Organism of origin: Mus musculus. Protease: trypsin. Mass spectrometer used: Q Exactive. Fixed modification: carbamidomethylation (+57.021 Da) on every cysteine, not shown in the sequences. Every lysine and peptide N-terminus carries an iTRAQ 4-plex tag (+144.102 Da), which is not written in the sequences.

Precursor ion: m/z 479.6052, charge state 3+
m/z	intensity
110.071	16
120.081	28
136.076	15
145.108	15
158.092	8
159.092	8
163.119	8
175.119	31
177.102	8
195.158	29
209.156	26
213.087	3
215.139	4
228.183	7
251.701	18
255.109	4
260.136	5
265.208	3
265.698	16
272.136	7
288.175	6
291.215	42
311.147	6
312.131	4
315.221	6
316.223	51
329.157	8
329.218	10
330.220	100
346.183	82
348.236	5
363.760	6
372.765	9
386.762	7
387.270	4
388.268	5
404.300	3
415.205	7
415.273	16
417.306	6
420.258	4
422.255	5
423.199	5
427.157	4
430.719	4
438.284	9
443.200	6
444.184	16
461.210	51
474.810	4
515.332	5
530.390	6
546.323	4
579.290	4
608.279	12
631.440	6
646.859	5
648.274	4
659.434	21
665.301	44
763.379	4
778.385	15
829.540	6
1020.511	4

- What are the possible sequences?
  KLEIGFN(deam)GNR [very high]

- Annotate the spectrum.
  120.081 -> immonium F | 145.108 -> tag ion | 158.092 -> y1-NH3 | 175.119 -> y1 | 209.156 -> b1 2+ | 265.698 -> b2 2+ | 272.136 -> y2-NH3 | 329.157 -> y3-NH3 | 330.220 -> b3 2+ | 346.183 -> y3 | 386.762 -> b4 2+ | 415.273 -> b5 2+ | 417.306 -> b1 | 443.200 -> y4-H2O | 444.184 -> y4-NH3 | 461.210 -> y4 | 530.390 -> b2 | 546.323 -> b7 2+ | 608.279 -> y5 | 631.440 -> a3 | 648.274 -> y6-NH3 | 659.434 -> b3 | 665.301 -> y6 | 778.385 -> y7 | 829.540 -> b5 | 1020.511 -> y9

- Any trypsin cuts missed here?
  1, C-terminal to K1.

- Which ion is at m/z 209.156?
  The peak at m/z 209.156 is b1 2+: the first residue (K), charge 2+.